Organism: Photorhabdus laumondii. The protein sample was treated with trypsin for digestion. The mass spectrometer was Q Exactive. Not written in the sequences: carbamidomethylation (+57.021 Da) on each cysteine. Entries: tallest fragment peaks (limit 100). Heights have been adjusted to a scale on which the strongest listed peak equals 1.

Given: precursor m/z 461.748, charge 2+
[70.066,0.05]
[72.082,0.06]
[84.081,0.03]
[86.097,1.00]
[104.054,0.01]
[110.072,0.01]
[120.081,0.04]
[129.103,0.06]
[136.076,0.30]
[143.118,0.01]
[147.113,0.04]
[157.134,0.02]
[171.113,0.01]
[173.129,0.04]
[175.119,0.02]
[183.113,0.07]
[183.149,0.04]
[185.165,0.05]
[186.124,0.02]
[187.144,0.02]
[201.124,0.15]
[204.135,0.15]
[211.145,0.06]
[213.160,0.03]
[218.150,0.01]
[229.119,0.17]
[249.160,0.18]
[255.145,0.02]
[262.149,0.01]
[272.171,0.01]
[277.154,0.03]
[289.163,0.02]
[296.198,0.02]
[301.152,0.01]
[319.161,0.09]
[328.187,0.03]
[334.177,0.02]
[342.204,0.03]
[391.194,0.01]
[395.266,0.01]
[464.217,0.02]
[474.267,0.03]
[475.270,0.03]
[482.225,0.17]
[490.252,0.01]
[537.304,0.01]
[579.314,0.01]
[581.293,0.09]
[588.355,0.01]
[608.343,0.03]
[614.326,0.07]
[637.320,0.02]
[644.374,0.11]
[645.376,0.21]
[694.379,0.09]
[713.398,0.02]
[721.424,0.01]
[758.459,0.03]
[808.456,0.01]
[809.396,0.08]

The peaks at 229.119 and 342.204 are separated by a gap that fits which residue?
Here the gap is 113.085, a match for leucine or isoleucine (L/I) with its residue mass of 113.084.

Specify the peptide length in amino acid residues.
8 residues long.

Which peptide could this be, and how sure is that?
LDLVYDGK
Est. probability: 0.99

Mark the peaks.
mz,ion
72.08,immonium V
84.08,immonium K-NH3
86.10,immonium L/I
129.10,y1-H2O+
136.08,immonium Y
147.11,y1+
185.17,int LV-CO
186.12,y2-H2O+
201.12,a2+
204.14,y2+
213.16,int LV
229.12,b2+
301.15,y3-H2O+
319.16,y3+
328.19,int DLV
342.20,b3+
464.22,y4-H2O+
482.23,y4+
581.29,y5+
694.38,y6+
Likely co-fragmented peptide: LSIAYGVAK (2+), giving y2+ 218.15, y5+ 537.30, y6+ 608.34, y7+ 721.42, y8+ 808.46